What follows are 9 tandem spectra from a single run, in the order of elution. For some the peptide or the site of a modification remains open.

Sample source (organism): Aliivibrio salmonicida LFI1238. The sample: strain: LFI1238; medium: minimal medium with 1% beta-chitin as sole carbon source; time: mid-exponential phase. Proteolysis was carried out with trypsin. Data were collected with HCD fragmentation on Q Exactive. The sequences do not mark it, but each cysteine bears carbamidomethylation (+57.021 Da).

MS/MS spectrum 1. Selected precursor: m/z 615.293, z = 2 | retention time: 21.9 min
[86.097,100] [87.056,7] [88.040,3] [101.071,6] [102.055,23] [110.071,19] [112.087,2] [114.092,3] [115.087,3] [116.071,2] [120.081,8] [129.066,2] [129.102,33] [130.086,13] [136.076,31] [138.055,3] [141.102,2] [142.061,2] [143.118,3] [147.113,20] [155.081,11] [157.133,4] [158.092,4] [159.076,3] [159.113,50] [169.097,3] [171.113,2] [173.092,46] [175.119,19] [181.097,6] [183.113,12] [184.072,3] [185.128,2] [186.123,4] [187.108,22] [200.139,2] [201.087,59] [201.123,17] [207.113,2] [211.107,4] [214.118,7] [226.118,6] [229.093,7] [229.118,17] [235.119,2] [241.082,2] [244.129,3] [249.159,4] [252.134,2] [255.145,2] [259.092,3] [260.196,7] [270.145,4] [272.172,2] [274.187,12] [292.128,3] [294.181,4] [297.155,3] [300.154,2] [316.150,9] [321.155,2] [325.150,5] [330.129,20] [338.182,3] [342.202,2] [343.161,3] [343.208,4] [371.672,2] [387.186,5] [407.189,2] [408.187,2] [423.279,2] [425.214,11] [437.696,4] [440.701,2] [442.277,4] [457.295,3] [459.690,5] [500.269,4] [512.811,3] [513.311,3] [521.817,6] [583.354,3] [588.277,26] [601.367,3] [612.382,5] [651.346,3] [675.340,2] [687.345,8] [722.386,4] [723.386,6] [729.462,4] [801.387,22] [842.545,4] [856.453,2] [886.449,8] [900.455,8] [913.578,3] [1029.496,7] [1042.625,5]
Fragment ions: none made
Peptide: unidentified
Some peaks fit a peptide that may have been co-isolated: SVEALKNNLLK/2 at m/z 614.87, with y1 147.113, b2 187.108, y2 260.196, b3 316.150, b4 387.186, b5 500.269, y5 601.367, y6 729.462, y7 842.545, b8 856.453, y8 913.578, y9 1042.625

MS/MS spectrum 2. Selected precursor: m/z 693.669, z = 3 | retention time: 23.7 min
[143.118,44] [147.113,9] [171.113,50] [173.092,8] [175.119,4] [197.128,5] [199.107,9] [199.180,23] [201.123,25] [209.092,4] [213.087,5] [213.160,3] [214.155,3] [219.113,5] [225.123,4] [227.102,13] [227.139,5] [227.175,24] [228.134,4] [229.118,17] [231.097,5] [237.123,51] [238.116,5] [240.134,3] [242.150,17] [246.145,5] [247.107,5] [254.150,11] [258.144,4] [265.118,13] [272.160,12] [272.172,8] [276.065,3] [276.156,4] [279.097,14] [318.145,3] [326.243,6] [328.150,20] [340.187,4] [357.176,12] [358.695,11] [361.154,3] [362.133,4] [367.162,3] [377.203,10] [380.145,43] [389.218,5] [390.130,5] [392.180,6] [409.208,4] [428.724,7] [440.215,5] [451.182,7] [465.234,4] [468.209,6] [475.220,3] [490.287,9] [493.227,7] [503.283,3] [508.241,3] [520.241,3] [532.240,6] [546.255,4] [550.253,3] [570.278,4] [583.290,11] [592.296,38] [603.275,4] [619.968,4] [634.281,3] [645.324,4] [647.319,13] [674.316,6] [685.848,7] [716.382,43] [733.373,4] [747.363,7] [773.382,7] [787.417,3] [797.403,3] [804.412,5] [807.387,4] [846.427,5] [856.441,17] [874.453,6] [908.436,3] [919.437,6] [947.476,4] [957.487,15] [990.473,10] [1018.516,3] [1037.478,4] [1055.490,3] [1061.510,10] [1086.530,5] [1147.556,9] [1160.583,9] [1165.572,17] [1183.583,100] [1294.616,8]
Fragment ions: none made
Peptide: no confident match

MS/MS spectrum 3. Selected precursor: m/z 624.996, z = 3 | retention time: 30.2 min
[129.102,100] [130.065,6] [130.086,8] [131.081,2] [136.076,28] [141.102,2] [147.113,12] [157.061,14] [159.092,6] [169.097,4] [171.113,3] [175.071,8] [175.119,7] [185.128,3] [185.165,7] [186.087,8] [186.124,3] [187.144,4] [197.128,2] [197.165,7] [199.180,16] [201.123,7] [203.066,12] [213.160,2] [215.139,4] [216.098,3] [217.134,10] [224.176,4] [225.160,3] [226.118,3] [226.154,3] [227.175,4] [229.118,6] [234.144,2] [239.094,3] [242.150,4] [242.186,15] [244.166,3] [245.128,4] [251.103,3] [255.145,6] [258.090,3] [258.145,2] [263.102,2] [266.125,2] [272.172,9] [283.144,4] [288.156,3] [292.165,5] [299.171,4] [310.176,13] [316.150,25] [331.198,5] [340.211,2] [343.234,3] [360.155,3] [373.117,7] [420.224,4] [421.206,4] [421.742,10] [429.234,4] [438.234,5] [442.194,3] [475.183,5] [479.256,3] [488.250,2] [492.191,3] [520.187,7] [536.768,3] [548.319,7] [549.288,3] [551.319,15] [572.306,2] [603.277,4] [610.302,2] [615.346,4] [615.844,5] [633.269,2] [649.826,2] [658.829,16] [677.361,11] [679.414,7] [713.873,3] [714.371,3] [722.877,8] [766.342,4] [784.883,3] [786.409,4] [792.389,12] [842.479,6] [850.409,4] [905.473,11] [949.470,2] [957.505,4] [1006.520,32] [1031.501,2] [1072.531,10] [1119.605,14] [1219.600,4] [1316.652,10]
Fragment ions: none made
Peptide: unidentified

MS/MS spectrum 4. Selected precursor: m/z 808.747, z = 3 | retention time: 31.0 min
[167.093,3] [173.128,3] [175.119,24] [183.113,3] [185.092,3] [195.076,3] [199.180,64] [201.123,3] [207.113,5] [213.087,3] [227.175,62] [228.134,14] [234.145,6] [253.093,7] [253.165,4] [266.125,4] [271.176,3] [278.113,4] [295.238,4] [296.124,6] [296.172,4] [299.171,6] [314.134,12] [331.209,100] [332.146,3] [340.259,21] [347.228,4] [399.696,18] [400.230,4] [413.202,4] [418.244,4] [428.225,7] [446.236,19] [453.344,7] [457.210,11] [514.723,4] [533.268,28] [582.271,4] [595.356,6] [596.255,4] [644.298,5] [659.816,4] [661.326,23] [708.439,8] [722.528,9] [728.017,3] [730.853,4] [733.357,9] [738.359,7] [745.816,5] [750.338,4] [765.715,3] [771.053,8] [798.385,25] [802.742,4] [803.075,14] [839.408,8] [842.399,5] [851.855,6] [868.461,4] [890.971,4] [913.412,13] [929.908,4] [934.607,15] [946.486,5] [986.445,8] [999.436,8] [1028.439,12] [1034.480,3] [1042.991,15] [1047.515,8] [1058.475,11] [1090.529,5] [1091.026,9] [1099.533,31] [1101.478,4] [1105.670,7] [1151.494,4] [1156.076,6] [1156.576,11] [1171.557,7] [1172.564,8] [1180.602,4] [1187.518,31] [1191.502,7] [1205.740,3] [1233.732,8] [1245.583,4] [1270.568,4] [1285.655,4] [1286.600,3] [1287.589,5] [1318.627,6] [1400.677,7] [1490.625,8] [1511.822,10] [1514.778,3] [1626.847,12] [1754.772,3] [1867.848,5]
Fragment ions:
* 175.119 = y1
* 331.209 = y3
* 227.175 = b2
* 340.259 = b3
* 453.344 = b4
* 722.528 = b6
* 934.607 = b8
* 1105.670 = b10
* 1233.732 = b11
* 1511.822 = b13
* 1626.847 = b14
* 946.486 = b16²⁺
* 428.225 = y4-NH3
* 1090.529 = y19-NH3²⁺
* 199.180 = a2
* 1205.740 = a11
* 802.742 = precursor-NH3³⁺
* 803.075 = precursor-NH3³⁺ isotope
* 1091.026 = y19-NH3²⁺ isotope
Peptide: ILILLRPDGNQYDDHQSNGVR selected as M+1 (90%)
Probable co-eluting peptide: ETTVSTCTGVEMFR/2 at m/z 809.36, with b3 332.146, y4 582.271, y6 738.359, y7 839.408, y8 999.436, y10 1187.518

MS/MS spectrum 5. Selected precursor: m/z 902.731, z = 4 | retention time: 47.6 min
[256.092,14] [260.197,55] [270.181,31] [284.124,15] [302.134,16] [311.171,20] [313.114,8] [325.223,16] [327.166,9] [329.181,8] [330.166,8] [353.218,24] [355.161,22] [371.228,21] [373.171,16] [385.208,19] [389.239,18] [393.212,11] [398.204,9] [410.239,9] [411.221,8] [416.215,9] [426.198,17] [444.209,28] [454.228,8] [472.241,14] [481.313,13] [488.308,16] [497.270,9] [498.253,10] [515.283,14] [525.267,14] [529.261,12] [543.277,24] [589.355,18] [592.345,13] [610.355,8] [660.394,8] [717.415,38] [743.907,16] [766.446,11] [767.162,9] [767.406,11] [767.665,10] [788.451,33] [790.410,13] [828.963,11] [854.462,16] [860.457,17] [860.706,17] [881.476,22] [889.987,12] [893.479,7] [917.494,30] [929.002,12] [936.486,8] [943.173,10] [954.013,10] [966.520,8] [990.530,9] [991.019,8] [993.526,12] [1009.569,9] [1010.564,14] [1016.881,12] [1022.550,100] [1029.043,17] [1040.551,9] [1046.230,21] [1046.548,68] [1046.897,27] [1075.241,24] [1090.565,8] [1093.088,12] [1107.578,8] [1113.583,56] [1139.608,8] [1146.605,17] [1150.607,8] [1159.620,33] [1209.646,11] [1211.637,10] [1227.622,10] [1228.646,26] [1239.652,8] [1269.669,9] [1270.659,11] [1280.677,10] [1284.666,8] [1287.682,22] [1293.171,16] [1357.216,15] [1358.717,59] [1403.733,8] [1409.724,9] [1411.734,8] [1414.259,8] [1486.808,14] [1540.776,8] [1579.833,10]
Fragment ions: none made
Peptide: no peptide assigned

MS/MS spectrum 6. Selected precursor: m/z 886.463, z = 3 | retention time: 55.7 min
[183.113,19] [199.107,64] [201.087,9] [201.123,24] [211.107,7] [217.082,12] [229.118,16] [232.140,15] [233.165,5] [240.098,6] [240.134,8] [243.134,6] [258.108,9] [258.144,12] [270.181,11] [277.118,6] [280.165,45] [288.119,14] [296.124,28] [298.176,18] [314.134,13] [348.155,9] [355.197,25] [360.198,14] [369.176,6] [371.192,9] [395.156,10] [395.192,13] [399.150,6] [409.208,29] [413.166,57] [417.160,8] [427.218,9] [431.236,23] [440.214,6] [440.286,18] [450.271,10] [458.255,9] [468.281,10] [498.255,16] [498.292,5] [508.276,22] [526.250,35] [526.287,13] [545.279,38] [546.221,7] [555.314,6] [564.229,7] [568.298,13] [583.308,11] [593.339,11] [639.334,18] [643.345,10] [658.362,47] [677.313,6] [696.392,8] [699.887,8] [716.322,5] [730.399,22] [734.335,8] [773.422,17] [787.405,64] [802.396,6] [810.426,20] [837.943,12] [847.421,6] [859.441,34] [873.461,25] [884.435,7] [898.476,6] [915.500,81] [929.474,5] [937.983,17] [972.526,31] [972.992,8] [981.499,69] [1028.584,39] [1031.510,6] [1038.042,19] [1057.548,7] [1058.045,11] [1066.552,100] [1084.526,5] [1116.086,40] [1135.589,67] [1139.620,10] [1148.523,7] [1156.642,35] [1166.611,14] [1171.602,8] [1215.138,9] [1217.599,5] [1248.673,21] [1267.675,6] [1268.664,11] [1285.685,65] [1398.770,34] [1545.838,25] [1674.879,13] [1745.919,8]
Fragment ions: none made
Peptide: unidentified

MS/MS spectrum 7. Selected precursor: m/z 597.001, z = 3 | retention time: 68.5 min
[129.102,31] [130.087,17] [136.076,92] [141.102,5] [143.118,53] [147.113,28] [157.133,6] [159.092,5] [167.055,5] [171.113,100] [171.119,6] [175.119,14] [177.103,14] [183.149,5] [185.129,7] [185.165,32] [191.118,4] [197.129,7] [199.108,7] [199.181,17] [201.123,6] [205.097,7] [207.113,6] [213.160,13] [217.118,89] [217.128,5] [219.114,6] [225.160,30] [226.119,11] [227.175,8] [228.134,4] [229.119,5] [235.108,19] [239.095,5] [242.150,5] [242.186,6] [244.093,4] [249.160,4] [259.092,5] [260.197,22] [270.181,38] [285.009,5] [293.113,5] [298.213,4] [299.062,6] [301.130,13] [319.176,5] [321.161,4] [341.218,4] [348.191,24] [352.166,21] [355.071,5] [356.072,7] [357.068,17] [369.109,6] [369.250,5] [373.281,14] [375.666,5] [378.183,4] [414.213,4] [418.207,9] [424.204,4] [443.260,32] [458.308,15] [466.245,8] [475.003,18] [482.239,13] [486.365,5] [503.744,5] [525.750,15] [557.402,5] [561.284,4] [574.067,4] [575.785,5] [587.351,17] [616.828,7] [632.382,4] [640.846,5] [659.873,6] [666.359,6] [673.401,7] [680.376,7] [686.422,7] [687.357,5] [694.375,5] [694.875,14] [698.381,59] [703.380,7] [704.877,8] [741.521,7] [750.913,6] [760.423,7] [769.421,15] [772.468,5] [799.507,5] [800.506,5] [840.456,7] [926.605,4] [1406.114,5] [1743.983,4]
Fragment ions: none made
Peptide: unknown

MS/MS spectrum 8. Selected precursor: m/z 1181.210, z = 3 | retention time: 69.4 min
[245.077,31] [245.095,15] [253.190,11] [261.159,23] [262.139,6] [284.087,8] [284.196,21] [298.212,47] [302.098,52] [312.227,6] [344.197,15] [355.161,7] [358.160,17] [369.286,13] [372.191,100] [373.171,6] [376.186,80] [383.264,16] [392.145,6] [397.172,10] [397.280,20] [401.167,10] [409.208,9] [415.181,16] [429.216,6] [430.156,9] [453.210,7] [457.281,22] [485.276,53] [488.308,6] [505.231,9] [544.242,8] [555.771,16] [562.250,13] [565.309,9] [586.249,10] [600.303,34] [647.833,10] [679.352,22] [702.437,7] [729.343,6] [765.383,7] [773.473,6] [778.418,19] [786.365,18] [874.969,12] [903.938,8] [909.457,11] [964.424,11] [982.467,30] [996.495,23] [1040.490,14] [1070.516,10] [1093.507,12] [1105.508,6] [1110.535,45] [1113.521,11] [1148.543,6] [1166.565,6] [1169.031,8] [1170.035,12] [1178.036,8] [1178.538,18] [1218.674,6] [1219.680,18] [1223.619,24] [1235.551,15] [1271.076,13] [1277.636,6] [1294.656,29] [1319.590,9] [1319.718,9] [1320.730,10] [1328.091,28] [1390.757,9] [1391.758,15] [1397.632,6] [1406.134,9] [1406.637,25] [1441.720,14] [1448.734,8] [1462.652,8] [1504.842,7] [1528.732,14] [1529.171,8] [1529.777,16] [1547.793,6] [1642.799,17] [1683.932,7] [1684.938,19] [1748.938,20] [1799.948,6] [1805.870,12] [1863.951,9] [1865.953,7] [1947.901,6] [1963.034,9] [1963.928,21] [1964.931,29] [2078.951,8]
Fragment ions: none made
Peptide: unknown

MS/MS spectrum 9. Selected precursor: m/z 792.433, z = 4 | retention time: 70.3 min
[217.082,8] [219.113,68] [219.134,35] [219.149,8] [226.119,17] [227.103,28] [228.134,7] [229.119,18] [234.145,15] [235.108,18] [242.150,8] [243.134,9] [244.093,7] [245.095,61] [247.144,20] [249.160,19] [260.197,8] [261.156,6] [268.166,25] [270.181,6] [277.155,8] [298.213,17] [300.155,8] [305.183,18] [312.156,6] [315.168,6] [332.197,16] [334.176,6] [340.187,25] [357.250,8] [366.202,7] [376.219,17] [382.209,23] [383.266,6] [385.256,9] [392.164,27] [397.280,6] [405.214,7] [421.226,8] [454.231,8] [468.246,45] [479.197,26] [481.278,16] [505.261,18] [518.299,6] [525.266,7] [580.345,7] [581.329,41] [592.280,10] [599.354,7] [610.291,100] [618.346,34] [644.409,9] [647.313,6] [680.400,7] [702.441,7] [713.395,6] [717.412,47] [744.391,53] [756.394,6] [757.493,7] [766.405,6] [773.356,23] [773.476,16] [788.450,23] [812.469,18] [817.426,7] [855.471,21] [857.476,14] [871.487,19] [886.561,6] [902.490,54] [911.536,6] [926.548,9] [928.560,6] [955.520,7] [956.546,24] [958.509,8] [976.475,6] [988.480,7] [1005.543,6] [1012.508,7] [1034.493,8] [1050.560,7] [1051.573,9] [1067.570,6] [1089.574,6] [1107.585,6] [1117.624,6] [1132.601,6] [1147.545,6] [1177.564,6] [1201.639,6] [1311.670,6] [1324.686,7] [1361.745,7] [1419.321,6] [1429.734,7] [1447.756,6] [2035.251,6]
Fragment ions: none made
Peptide: unknown